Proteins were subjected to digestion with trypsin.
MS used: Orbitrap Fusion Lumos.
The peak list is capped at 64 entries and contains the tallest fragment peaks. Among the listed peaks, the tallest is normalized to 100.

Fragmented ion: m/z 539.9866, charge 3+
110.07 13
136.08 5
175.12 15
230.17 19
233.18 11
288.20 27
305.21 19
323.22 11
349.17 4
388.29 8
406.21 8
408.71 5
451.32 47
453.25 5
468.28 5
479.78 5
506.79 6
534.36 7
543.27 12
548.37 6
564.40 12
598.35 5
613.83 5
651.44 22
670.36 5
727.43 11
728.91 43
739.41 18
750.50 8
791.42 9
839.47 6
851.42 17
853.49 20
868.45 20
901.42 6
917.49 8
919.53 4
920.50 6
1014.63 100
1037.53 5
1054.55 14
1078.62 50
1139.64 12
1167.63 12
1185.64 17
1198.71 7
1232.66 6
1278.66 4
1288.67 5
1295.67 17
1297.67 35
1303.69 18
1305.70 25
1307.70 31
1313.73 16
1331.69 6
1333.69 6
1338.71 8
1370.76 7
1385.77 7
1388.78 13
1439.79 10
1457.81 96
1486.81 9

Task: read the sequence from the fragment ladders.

Converting the precursor at m/z 539.9866 (3+) to neutral mass gives 1616.938 Da.

y series, read from the C-terminus, starting from water plus a proton (19.018):
y1 451.32: +432.30 = K(+304.21)
y2 564.40: +113.08 = L/I
y3 651.44: +87.04 = S
y4 750.50: +99.06 = V
MH+ exceeds the last y ion by 867.45, corresponding to an unassigned stretch

We read the b series from the N-terminus, starting from a proton (1.007):
b1 468.28: +467.27 = Y with the terminal +304.21
b3 739.41: +271.13 = a gap that could be D + R
b4 868.45: +129.04 = E
b6 1054.55: +186.10 = a gap that could be S + V
b7 1167.63: +113.08 = L/I
Mass difference, last b ion to MH+ minus H2O: 432.30 = K(+304.21)

The steps fix (+304.21)-Y[271.13]EVSLK(+304.21), where a mass stands for residues that they leave open. Any L could be I.

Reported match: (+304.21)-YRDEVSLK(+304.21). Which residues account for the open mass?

271.13 Da is RD, whose residues add up to 271.128.
Peptide mass: 1616.938 Da (calculated).

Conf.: firm
Labelled peaks:
136.08  Y immonium
305.21  tag ion
451.32  y1
468.28  b1
564.40  y2
651.44  y3
739.41  b3
750.50  y4
851.42  b4-NH3
868.45  b4
1054.55  b6
1139.64  a7
1167.63  b7